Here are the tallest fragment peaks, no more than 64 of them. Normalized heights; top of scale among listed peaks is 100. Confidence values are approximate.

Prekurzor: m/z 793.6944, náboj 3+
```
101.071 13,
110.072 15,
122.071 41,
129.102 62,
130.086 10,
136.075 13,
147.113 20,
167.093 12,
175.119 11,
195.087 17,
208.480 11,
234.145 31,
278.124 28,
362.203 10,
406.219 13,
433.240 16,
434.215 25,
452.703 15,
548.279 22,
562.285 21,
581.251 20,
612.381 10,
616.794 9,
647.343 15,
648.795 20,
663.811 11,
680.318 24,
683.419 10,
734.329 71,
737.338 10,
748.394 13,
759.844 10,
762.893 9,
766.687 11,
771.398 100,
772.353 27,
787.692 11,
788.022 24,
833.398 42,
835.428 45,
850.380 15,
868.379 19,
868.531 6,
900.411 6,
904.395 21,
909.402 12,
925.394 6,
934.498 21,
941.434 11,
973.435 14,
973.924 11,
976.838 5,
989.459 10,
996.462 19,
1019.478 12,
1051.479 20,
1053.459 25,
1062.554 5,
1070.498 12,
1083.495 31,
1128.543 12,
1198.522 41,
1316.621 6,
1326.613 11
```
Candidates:
1) [Formyl]-HQGVMVGMGQKDSYVGDEAQSK (70%)
Fragment assignments: Q immonium 101.071; H immonium 110.072; y1-H2O 129.102; y1-NH3 130.086; Y immonium 136.075; y1 147.113; y2 234.145; y3 362.203; y4 433.240; y5 562.285; b5 581.251; b12 2+ 648.795; y12 2+ 663.811; b6 680.318; y7 734.329; b7 737.338; precursor-H2O 3+ 787.692; precursor-NH3 3+ 788.022; y8 833.398; y16 2+ 850.380; b8 868.379; b17 2+ 909.402; b9 925.394; b18 2+ 973.924; y9 996.462; b10 1053.459; y10 1083.495; y11 1198.522; y12 1326.613

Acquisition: Sample: Homo sapiens. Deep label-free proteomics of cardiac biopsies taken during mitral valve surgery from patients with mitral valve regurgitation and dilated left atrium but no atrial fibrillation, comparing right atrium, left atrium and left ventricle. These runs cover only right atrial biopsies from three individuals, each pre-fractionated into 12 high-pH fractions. The sample: material: right atrium biopsy; clinical group: mitral valve regurgitation; fraction: 10. Digestion protease: trypsin. Precursors were fragmented using HCD; instrument: Q Exactive.